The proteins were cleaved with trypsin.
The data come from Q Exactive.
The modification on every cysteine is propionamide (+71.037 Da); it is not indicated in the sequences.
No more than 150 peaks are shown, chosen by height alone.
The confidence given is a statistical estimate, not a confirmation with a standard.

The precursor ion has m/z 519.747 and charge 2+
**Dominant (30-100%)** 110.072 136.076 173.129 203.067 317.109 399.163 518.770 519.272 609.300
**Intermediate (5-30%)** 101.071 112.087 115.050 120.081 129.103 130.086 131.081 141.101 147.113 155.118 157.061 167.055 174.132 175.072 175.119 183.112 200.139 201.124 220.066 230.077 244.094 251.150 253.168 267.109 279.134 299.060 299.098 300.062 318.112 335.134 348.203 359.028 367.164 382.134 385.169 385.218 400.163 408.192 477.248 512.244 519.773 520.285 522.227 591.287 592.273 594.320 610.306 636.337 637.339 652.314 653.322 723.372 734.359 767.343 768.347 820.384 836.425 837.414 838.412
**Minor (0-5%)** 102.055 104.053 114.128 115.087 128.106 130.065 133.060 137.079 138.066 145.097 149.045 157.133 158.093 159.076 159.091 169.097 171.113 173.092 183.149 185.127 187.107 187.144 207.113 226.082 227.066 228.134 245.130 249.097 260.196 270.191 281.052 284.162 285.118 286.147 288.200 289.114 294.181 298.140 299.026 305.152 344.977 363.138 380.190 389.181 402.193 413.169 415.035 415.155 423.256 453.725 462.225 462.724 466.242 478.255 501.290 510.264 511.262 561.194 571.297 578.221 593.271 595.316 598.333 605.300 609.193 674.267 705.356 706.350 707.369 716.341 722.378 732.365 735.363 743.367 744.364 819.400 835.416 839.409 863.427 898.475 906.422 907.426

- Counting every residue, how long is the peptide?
  Length: 9 residues.

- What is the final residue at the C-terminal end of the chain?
  The residue is asparagine (N).

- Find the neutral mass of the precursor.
  1037.479 Da, where the mass equals 2 times (m/z − 1.00728).

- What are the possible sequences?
  SDNLPLHEN
Estimated confidence: 99%

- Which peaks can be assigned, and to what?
  immonium E 102.055
immonium H 110.072
y1-H2O 115.050
y1 133.060
a2 175.072
b2 203.067
y2-H2O 244.094
a3 289.114
b3-H2O 299.098
y5^2 305.152
b3 317.109
b3 isotope 318.112
int(PLH) 348.203
b7-H2O^2 380.190
y3-NH3 382.134
y3 399.163
y3 isotope 400.163
b4-NH3 413.169
b8^2 453.725
int(PLHE) 477.248
int(PLHE) isotope 478.255
y4 512.244
y5-H2O 591.287
y5-NH3 592.273
y5-NH3 isotope 593.271
y5 609.300
y5 isotope 610.306
y6-NH3 705.356
y6 722.378
y7-NH3 819.400
y7 836.425
b8 906.422
b8 isotope 907.426

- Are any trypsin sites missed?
  There are none.